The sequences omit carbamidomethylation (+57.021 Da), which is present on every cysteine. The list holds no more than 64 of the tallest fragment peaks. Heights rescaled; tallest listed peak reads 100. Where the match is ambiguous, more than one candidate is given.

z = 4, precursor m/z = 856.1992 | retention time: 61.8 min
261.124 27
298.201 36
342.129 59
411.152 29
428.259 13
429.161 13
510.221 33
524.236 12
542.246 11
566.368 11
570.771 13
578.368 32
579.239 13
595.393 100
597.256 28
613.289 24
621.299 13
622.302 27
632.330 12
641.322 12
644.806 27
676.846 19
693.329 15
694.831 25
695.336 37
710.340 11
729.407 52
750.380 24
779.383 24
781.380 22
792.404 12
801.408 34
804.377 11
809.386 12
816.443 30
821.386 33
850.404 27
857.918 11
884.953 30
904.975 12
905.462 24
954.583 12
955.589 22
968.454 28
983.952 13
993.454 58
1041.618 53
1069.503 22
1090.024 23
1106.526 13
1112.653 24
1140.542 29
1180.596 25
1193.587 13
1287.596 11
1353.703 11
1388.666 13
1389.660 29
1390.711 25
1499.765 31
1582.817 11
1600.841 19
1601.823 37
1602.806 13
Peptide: LVPKHEEEAFTAFTPAPEDSLASVPYPPLLR
Assignment confidence: 90%
Runners-up: none close
PTMs: none | Molecular formula: C159H241N37O47 | Monoisotopic mass: 3420.7606 Da | Error: +2.1 ppm | Share of listed intensity explained: 41% | Bonds covered: 10 of 30 | Source protein: Small ribosomal subunit protein mS34 (MRPS34, P82930) | Taxon: Homo sapiens
Peaks accounted for: 298.201 -> y5 2+; 342.129 -> internal-PED; 428.259 -> y7 2+; 429.161 -> internal-PEDS; 510.221 -> internal-PAPED; 542.246 -> internal-PEDSL; 578.368 -> y5-NH3; 595.393 -> y5; 597.256 -> internal-PAPEDS; 621.299 -> internal-PKHEE; 632.330 -> b11-H2O 2+; 641.322 -> b11 2+; 676.846 -> b12 2+; 750.380 -> b13 2+; 792.404 -> b14-NH3 2+; 884.953 -> b16 2+; 954.583 -> y8; 1041.618 -> y9; 1090.024 -> b20-H2O 2+; 1112.653 -> y10; 1180.596 -> b10; 1499.765 -> b13; 1582.817 -> b14-H2O

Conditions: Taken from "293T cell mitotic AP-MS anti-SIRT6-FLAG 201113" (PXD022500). Sample organism: Homo sapiens. Experimental condition: strain: HEK293T; material: cells; treatment: paclitaxel (mitotic arrest); time: mitosis; medium: DMEM with 10% fetal bovine serum; extract: anti-FLAG immunoprecipitation, in-gel digest. The protease used was trypsin. Mass spectrometer: Q Exactive HF. Fragmentation method: HCD.